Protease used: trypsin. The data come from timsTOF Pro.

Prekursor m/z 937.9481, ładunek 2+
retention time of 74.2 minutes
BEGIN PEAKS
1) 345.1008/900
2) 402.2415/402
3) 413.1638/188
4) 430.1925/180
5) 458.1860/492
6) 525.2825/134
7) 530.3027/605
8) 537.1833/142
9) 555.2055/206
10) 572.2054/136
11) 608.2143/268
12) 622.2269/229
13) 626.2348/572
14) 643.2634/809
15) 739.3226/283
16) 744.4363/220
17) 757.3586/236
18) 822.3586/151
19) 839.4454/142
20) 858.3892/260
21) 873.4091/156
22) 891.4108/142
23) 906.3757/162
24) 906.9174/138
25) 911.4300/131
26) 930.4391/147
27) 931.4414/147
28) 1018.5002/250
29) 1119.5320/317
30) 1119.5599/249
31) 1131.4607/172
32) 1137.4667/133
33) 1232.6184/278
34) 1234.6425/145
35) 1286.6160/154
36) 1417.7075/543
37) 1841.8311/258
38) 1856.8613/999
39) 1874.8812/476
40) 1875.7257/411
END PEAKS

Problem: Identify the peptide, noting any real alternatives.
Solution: DDNINALTNC(cam)ITQLNR - 99%

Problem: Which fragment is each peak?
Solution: b3 at 345.1008; y3 at 402.2415; a4 at 430.1925; b4 at 458.1860; y4 at 530.3027; b5-NH3 at 555.2055; b6-NH3 at 626.2348; b6 at 643.2634; b7-NH3 at 739.3226; y6 at 744.4363; y8 at 1018.5002; y9 at 1119.5599; b10 at 1131.4607; y10 at 1232.6184; y12 at 1417.7075; p at 1874.8812

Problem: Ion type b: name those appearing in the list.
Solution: b3, b4, b6 and b10.